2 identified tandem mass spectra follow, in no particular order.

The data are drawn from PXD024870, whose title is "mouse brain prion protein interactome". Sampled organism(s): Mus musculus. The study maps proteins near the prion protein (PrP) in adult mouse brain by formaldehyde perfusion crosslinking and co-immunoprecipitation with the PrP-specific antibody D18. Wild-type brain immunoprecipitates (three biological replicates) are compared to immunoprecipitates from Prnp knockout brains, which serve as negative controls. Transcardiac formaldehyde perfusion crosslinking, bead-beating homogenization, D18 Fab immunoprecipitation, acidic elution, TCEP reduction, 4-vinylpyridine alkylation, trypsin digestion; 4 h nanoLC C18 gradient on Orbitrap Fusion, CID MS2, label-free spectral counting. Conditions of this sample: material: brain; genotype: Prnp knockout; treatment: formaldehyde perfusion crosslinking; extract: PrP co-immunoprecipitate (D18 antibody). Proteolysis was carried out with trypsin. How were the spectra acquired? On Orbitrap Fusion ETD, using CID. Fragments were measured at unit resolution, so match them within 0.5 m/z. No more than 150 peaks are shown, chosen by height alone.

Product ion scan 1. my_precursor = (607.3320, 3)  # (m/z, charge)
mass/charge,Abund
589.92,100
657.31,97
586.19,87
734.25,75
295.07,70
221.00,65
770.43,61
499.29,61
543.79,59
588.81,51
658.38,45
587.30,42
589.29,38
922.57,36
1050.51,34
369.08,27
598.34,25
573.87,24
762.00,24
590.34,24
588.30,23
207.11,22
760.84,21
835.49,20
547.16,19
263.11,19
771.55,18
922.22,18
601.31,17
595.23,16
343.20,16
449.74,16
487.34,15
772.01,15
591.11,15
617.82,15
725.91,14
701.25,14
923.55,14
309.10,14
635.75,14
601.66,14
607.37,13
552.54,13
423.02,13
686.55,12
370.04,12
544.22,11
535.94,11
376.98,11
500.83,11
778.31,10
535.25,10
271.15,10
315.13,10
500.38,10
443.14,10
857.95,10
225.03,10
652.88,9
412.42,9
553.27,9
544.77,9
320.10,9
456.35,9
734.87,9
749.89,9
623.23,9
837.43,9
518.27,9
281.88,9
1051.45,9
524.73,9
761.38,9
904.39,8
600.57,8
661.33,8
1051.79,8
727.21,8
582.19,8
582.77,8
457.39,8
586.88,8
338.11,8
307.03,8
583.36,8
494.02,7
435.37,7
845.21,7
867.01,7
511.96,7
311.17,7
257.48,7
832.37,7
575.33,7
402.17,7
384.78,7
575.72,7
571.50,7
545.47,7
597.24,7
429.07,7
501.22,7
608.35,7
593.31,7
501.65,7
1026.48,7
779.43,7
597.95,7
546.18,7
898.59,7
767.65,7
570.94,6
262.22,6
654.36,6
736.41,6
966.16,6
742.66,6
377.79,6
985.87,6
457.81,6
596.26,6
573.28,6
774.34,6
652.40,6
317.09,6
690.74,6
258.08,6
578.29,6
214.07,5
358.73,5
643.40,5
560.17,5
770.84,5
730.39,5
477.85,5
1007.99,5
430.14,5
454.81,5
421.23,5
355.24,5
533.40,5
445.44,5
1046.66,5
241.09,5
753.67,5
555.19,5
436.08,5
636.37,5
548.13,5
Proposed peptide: RWIYDTSKLASGVPAR
How sure: 0.99
Alternatives: none close
Modified residues: none
Interpreted peaks:
m/z 315.13: a2
m/z 343.20: y3 or b2
m/z 456.35: b3
m/z 499.29: y5
m/z 500.38: y5 13C
m/z 543.79: y11 2+
m/z 586.19: y6
m/z 617.82: b10 2+
m/z 657.31: y7
m/z 658.38: y7 13C
m/z 661.33: b11 2+
m/z 734.25: b5
m/z 770.43: y8
m/z 835.49: b6
m/z 898.59: y9
m/z 904.39: b7-H2O
m/z 922.57: b7
m/z 923.55: b7 13C
m/z 1050.51: b8
m/z 1051.45: b8 13C

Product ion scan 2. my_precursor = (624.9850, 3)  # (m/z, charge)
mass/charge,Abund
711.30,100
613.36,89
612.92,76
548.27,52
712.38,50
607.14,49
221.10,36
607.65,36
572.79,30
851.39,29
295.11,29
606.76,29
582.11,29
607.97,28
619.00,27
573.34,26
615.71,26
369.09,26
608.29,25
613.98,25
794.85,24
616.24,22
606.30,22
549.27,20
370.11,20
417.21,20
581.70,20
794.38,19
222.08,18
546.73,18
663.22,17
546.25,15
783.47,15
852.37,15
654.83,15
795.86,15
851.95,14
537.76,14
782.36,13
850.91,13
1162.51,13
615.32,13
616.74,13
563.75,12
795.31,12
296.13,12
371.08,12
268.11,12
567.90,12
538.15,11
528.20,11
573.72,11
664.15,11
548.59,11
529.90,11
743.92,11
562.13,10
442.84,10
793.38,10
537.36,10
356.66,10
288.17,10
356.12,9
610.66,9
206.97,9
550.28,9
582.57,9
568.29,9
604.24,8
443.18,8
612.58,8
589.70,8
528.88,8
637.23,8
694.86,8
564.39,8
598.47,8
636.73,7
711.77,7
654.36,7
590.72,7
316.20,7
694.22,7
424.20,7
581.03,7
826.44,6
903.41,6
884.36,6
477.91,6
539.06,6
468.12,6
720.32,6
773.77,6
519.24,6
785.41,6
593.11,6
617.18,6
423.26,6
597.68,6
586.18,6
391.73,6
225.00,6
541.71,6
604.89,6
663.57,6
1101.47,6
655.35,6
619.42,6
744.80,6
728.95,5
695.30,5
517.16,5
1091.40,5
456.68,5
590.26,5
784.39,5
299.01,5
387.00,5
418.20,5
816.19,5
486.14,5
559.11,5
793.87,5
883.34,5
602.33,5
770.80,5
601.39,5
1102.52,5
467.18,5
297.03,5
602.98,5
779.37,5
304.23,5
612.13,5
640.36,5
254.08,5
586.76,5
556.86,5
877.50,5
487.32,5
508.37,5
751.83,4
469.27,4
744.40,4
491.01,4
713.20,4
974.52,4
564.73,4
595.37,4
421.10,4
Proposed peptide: ATLTVDKSSSTAYMELR
How sure: 0.98
Alternatives: none close
Modified residues: none
Interpreted peaks:
m/z 268.11: b3-H2O
m/z 288.17: y2
m/z 417.21: y3
m/z 418.20: y3 13C
m/z 546.25: b11 2+
m/z 548.27: y4
m/z 572.79: y10 2+
m/z 582.11: b12 2+
m/z 711.30: y5
m/z 743.92: y13 2+
m/z 782.36: y6
m/z 793.38: b15 2+
m/z 794.38: y14 2+
m/z 850.91: y15 2+
m/z 883.34: y7
m/z 903.41: b9
m/z 1162.51: b12